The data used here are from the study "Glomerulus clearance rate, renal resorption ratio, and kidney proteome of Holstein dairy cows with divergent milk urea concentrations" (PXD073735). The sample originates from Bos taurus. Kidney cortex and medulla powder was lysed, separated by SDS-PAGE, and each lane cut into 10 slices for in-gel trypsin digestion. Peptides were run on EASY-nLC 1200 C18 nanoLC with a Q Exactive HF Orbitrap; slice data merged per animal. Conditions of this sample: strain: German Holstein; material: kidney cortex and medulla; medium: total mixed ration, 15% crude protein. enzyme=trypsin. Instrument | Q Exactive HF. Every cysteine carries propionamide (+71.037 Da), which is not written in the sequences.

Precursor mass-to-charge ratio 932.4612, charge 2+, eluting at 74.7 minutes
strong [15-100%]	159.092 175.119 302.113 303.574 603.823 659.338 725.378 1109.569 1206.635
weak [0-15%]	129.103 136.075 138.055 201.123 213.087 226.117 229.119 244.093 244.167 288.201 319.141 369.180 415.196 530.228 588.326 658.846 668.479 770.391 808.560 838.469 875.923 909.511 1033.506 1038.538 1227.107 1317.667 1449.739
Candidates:
1) IDWDQPAEAIHNWIR | 99%
Modifications: none
Calculated monoisotopic mass: 1862.9064 Da
Error: +0.8 ppm
Bond coverage: 13 of 14
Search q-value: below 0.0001
Species: Bos taurus
Precursor neutral mass: 1862.908 Da
Annotation:
  175.119 y1
  288.201 y2
  588.326 y4
  725.378 y5
  838.469 y6
  909.511 y7
  1038.538 y8
  1109.569 y9
  1206.635 y10
  603.823 y10²⁺
  1449.739 y12
  875.923 y14²⁺
  229.119 b2
  415.196 b3
  530.228 b4
  1317.667 y11-NH3
  658.846 y11-H2O²⁺
  659.338 y11-NH3²⁺
  201.123 a2
  226.117 QP internal
  244.093 DQ internal
  302.113 DW internal
  369.180 PAEA internal
  159.092 immonium W